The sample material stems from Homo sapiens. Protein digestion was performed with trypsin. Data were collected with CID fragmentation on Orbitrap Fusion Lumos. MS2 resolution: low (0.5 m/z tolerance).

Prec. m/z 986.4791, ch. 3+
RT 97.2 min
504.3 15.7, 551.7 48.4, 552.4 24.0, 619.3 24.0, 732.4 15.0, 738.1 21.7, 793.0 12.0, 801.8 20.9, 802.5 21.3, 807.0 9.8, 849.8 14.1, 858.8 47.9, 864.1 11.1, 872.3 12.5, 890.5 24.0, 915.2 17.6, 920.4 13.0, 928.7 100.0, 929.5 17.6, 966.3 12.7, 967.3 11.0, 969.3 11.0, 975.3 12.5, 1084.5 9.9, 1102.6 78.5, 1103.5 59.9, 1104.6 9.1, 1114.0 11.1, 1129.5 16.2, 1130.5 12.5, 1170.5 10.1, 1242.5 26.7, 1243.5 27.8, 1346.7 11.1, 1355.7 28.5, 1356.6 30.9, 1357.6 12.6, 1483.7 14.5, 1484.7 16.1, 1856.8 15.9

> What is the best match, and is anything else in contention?
SYIDRDSEYLLQENEPDGTLDQK[TMT6plex]
How sure: secure
Could also be: n/a

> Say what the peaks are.
- y2, 504.3
- y8++, 551.7
- y3, 619.3
- y4, 732.4
- y11++, 738.1
- y12-H2O++, 793.0
- y12++, 801.8
- b13++, 807.0
- y13++, 858.8
- b14++, 864.1
- y6, 890.5
- y14++, 915.2
- b15++, 928.7
- b8, 966.3
- y8-H2O, 1084.5
- y8, 1102.6
- y8 13C, 1103.5
- b9, 1129.5
- b9 13C, 1130.5
- b20++, 1170.5
- b10, 1242.5
- b11, 1355.7
- b12, 1483.7
- b12 13C, 1484.7

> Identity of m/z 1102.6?
The ion observed at m/z 1102.6 is y8. It represents the last 8 residues (PDGTLDQK), charge 1+.

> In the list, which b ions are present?
b8, b9, b10, b11, b12, b13, b14, b15 and b20.